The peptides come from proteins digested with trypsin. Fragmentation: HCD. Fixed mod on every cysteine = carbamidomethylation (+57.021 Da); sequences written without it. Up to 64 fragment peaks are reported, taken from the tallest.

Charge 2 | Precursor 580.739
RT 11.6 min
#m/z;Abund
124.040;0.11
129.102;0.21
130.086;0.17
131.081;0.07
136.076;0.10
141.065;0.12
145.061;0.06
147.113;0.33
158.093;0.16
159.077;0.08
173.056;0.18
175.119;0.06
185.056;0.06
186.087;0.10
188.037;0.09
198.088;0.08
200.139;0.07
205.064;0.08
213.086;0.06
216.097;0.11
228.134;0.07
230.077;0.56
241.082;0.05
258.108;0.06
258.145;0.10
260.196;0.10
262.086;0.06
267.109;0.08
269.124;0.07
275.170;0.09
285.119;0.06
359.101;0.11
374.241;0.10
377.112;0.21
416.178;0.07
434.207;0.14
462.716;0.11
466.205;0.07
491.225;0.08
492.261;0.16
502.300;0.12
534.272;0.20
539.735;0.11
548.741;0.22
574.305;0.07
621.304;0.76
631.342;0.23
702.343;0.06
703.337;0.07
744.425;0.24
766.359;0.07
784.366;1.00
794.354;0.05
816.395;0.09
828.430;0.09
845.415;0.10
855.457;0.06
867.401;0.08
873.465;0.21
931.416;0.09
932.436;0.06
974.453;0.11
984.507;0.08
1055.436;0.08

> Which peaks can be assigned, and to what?
147.113 y1 +K | 260.196 y2 +L | 374.241 y3 +N | 534.272 y4 +C | 621.304 y5 +S | 784.366 y6 +Y | 466.205 y7^2 +M(ox) | 173.056 b2 +DG | 230.077 b3 +G | 377.112 b4 +M(ox) | 129.102 y1-18 | 130.086 y1-17 | 766.359 y6-18 | 867.401 y7-64 | 434.207 y7-64^2 | 359.101 b4-18 | 145.061 a2 | 548.741 precursor-64^2 | 200.139 NL-28 internal | 205.064 GM(ox) internal | 228.134 NL internal | 262.086 GGM(ox) internal | 136.076 imm Y

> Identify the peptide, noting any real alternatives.
DGGM(ox)YSCNLK
Assignment confidence: 99%
Also possible: none

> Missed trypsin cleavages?
Count: 0.